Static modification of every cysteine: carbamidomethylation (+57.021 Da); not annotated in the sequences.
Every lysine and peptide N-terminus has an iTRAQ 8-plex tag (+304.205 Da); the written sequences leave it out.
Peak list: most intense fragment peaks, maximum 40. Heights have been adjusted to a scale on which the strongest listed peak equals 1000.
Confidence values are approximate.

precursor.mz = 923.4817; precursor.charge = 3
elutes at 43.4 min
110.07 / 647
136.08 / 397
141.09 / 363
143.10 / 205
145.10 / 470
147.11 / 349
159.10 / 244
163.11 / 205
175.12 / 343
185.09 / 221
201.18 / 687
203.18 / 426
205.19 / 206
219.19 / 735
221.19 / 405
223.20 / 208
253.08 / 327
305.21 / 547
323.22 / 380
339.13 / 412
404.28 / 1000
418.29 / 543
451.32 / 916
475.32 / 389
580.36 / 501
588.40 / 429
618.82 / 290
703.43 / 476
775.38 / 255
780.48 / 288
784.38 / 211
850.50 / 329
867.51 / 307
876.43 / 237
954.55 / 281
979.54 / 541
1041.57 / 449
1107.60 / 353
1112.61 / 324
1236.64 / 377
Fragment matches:
- 404.28: b1
- 451.32: y1
- 979.54: b6
- 580.36: y2
- 703.43: b4
- 1041.57: y7
- 588.40: b3
- 475.32: b2
- 1236.64: b8
- 1107.60: b7
- 850.50: b5
- 1112.61: y8
- 867.51: y5
- 780.48: y4
- 954.55: y6
Peptide candidates: {"VALDFEQEM(+15.99)TTAASSSSLEK": "99%"}
Modified residues: oxidation on M9 | Monoisotopic mass: 2767.4047 Da | Error: +6.7 ppm | Explained intensity: 43% | Bonds covered: 15 of 19 | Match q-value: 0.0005 | Cleavage: one end was not made by the enzyme

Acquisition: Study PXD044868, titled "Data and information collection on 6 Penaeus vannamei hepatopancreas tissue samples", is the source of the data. Sample from Penaeus vannamei. Sample details: material: hepatopancreas; treatment: white spot syndrome virus infection; time: 12 h post infection. The proteins had been digested by trypsin. Data acquired on Q Exactive HF.